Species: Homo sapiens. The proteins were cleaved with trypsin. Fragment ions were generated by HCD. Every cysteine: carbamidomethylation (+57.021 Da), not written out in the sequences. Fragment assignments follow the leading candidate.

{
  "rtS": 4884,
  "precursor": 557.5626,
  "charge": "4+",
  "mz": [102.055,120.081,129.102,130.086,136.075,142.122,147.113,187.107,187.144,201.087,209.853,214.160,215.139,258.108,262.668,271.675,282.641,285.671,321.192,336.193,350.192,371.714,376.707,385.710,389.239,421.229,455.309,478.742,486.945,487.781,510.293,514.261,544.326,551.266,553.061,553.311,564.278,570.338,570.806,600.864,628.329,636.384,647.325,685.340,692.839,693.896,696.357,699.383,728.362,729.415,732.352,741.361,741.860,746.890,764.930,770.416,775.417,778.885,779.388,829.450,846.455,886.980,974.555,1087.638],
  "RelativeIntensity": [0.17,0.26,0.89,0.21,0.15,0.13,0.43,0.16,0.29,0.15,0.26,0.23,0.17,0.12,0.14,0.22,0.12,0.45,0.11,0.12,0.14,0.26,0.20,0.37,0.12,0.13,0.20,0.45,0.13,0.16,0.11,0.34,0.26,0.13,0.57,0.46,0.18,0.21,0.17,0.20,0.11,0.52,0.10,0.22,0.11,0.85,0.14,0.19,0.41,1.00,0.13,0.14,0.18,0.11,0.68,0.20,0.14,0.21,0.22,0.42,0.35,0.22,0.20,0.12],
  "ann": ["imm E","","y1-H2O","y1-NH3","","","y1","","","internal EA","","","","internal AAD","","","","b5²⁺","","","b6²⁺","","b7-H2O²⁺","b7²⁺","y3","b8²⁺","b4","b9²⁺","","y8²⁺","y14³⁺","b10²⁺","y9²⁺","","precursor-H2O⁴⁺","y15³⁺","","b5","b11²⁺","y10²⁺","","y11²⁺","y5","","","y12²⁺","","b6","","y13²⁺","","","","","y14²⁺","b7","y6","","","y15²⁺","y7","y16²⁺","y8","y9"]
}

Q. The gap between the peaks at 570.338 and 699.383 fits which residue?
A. Gap 129.045: glutamate (E), residue mass 129.043.

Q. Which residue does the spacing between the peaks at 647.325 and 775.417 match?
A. Between the peaks lies a gap of 128.092, matching lysine (K), for which the residue mass is 128.095.

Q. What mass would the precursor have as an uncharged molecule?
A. 2226.221 Da, obtained as 4 × (m/z − 1.00728).

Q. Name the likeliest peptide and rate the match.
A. RKAVDEAADALLKAKEELEK
Estimated confidence: 99%
Alternative assignments: none

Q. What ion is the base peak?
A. Peak m/z 729.415 -> y13²⁺: the last 13 residues (ADALLKAKEELEK), charge 2+.